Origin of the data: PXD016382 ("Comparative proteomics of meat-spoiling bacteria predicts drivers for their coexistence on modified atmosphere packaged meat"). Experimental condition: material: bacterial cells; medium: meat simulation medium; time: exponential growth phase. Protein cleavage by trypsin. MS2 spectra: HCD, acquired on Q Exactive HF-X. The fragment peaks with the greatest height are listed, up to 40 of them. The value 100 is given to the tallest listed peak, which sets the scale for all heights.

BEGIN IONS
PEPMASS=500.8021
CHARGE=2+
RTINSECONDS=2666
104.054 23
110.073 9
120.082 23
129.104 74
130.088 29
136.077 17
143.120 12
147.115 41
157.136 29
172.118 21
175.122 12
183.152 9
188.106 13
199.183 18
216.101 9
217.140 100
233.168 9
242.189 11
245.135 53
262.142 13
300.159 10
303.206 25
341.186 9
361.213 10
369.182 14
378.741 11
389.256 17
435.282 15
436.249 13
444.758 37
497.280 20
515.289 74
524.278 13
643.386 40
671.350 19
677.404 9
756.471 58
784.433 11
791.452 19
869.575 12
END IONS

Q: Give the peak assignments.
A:
- 147.115: y1 +K
- 303.206: y3 +GV
- 515.289: y5 +PD
- 643.386: y6 +K
- 756.471: y7 +I
- 378.741: y7(2+)
- 435.282: y8(2+) +L
- 245.135: b2 +ML
- 129.104: y1-H2O
- 130.088: y1-NH3
- 497.280: y5-H2O
- 341.186: b6-NH3(2+)
- 217.140: a2
- 242.189: internal IK
- 369.182: internal PDGV
- 104.054: imm(M)

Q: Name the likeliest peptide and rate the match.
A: MLIKPDGVK - secure, 99%

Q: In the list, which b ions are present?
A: b2.